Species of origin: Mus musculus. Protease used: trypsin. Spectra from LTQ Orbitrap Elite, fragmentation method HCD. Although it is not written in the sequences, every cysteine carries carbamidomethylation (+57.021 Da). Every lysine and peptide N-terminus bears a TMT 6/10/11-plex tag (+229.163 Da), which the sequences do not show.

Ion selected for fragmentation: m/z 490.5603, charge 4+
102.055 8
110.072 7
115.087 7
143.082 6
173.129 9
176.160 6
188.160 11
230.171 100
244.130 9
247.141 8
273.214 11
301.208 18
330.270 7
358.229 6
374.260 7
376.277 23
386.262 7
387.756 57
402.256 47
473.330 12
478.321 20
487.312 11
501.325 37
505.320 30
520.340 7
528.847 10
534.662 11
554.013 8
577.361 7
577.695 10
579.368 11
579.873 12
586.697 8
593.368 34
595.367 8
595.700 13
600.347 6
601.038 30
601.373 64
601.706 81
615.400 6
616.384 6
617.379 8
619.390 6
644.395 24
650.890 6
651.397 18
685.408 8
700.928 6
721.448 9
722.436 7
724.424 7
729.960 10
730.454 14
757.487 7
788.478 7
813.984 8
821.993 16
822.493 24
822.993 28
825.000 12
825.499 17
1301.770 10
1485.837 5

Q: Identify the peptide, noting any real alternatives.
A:
  ATVPKTEIREK (prob. 0.99)

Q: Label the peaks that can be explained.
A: 376.277: y1, 505.320: y2, 387.756: y4 2+, 729.960: y8 2+, 301.208: b1, 402.256: b2, 501.325: b3, 478.321: b5 2+, 528.847: b6 2+, 593.368: b7 2+, 487.312: y2-H2O, 644.395: y3-NH3, 721.448: y8-NH3 2+, 273.214: a1, 374.260: a2, 473.330: a3, 685.408: int(PKTE), 102.055: immonium E, 230.171: cleaved tag

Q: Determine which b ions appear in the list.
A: b1, b2, b3, b5, b6 and b7.